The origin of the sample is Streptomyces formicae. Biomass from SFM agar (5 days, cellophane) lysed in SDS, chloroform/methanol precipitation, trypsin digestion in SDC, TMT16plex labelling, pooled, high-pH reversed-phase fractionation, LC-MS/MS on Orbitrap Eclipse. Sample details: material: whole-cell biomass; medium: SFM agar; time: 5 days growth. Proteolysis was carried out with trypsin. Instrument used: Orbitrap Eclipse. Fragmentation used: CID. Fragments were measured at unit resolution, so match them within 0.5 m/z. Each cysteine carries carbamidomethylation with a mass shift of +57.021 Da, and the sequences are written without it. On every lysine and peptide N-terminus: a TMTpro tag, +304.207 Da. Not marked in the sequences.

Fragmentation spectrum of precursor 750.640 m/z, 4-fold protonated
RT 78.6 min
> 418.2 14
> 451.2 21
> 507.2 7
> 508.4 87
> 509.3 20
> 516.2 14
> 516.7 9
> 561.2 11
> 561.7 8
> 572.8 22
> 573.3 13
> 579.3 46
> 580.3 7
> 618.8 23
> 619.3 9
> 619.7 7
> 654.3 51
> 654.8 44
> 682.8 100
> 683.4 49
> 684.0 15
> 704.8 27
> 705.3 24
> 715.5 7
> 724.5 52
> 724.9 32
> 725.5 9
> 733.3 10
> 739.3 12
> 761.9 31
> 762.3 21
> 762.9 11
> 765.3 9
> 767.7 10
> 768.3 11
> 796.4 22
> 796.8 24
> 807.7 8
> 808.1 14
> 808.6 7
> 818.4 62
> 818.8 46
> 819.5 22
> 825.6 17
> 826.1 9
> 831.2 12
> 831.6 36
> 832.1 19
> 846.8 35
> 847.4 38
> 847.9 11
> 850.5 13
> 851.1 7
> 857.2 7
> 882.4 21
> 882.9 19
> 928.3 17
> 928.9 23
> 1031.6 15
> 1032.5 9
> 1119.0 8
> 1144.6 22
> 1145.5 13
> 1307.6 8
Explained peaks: 451.2 = y1, 508.4 = y2, 579.3 = y3, 618.8 = y9++, 682.8 = y11++, 739.3 = y12++, 768.3 = y13++, 796.8 = y14++, 928.9 = y16++, 418.2 = b1, 1031.6 = b8, 1144.6 = b9, 733.3 = b12++, 761.9 = b13++, 818.4 = b14++, 882.4 = b16++, 1119.0 = b20++, 724.5 = b12-H2O++, 561.2 = y3-H2O or y8++, 654.3 = y10++ or b10++, 846.8 = y15++ or b15++, 1307.6 = y10 or b10, 509.3 = y2 isotope, 580.3 = y3 isotope, 1032.5 = b8 isotope, 1145.5 = b9 isotope
Candidates:
- ISEGPDGAIYTGGLGADGNWGQAGK [confident, 99%]
Calculated mass: 2998.5282 Da
Intensity explained: 52%
Bonds covered: 12 of 24
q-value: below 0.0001
From protein: Putative large multi-functional protein (KY5_0679, A0A291Q2I4)
Residues: 506-530
Taxon: Streptomyces formicae
Order not shown by the fragments: S2-A8, Y10-T11, G15-A16, D17-W20, G21-Q22